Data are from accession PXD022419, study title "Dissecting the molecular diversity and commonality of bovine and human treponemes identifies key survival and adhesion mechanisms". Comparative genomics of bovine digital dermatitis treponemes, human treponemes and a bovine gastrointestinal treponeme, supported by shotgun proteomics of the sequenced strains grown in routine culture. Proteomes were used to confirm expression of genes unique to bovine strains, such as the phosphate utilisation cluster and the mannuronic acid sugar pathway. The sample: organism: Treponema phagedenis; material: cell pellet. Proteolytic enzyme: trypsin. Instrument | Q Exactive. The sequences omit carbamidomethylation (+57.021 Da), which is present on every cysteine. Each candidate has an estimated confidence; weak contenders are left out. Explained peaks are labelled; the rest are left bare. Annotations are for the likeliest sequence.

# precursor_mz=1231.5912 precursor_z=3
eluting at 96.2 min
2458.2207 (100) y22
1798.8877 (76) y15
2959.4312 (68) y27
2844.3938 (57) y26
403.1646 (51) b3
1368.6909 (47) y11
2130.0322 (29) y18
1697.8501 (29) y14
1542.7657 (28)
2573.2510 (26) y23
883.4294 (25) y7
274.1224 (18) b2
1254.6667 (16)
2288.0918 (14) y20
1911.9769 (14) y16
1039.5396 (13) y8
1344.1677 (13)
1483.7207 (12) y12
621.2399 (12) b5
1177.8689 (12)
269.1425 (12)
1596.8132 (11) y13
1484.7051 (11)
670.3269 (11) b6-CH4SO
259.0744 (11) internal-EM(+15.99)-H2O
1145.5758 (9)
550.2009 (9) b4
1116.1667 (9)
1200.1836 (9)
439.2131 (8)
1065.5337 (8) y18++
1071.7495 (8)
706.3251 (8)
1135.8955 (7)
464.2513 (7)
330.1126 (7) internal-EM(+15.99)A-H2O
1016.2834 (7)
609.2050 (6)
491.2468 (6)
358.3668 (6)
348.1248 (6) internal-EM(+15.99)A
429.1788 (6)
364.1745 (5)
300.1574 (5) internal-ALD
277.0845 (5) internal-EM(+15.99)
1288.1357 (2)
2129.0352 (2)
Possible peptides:
  CLEM(+15.99)ALDGTLDGLSASMITTLDDTLRPFSQNYK, probability 99%
Calculated mass: 3691.7420 Da
Intensity explained: 77%
Bond coverage: 18 of 32
Protein match: (R)-2-hydroxyglutaryl-CoA dehydratase subunit beta (hgdB, A0A0B7GRP3)
Observed mass: 3691.752 Da
Order not shown by the fragments: C1-L2, G8-L10, G12-L13, S14-A15, S16-M17, D23-L25, P27-K33